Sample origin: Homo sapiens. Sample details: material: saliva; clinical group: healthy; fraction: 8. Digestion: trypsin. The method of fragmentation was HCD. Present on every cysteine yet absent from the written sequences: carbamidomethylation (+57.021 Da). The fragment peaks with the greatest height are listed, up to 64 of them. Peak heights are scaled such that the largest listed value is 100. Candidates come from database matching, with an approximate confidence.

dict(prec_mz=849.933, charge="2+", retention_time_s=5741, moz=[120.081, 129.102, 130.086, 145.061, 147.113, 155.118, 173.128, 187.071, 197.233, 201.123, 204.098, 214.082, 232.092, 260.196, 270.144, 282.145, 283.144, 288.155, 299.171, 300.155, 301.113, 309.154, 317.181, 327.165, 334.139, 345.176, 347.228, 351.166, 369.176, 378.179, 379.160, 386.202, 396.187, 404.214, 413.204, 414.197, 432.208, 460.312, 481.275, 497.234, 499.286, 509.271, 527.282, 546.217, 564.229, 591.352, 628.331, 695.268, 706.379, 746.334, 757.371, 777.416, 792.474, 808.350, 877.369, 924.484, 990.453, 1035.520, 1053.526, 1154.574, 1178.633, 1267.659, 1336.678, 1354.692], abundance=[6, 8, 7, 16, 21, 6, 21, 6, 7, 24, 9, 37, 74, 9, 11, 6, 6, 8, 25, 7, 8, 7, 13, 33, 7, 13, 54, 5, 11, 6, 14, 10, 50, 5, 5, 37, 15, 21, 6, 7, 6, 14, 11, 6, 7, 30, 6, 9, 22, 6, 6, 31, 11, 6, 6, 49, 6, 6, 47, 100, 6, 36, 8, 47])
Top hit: SGSLSLTQ(+0.98)FADMISLK (0.99)
Chemical formula: C74H123N17O26S | Calculated monoisotopic mass: 1697.8546 Da | Cleavages seen: 14 of 15 | Protein: Desmoplakin (DSP, P15924) | Protein positions: 2549-2564 | Residues whose order the peaks leave open: S1-G2
Marked peaks:
- 147.113: y1
- 260.196: y2
- 347.228: y3
- 460.312: y4
- 591.352: y5
- 706.379: y6
- 777.416: y7
- 924.484: y8
- 1053.526: y9
- 1154.574: y10
- 1267.659: y11
- 1354.692: y12
- 145.061: b2
- 232.092: b3
- 345.176: b4
- 432.208: b5
- 129.102: y1-H2O
- 130.086: y1-NH3
- 1035.520: y9-H2O
- 1336.678: y12-H2O
- 214.082: b3-H2O
- 327.165: b4-H2O
- 414.197: b5-H2O
- 527.282: b6-H2O
- 628.331: b7-H2O
- 757.371: b8-H2O
- 204.098: a3
- 317.181: a4
- 404.214: a5
- 173.128: int(SL-CO)
- 187.071: int(AD)
- 201.123: int(SL)
- 270.144: int(SLS-H2O)
- 288.155: int(SLS)
- 334.139: int(FAD)
- 120.081: immonium F